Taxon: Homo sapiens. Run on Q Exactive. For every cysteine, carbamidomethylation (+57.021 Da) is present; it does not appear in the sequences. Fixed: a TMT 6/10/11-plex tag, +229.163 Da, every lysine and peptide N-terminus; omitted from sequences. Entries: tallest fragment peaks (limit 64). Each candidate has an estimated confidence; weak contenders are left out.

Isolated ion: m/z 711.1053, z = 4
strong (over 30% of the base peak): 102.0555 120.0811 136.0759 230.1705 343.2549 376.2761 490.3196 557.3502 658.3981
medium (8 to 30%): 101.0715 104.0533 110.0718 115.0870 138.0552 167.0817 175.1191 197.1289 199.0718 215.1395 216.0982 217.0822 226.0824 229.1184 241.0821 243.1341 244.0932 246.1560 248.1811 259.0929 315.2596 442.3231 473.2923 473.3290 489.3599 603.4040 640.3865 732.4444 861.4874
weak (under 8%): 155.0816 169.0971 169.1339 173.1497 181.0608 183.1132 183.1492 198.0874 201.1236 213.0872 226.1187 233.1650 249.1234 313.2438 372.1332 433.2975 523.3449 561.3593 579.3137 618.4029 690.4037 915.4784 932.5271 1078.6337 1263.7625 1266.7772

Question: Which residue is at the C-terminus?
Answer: It is lysine (K).

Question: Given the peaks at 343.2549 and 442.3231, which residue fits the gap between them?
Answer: A difference of 99.0682 is observed; it matches valine (V), residue mass 99.0684.

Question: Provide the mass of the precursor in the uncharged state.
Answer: Computed: 2840.392 Da. Method: (m/z − 1.00728) × 4.

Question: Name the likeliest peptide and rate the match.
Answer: IVDTPCNEMNTDTFLEEINK
Confidence: 99%
Other possibilities: n/a

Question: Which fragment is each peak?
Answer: y1 376.28; cleaved tag 230.17; y2 490.32; immonium F 120.08; b4 658.40; immonium E 102.06; b1 343.25; b3 557.35; y3 603.40; internal-EE-H2O 241.08; a1 315.26; internal-LE-CO 215.14; y2-NH3 473.29; internal-LE 243.13; y4 732.44; internal-EE 259.09; internal-DT-H2O 199.07; internal-NT 216.10; b2 442.32; internal-NE 244.09; immonium M 104.05; internal-DT 217.08; y5 861.49; internal-NE-H2O 226.08; b4-H2O 640.39; b6 915.48; internal-PCN 372.13; internal-NT-H2O 198.09; internal-TF 249.12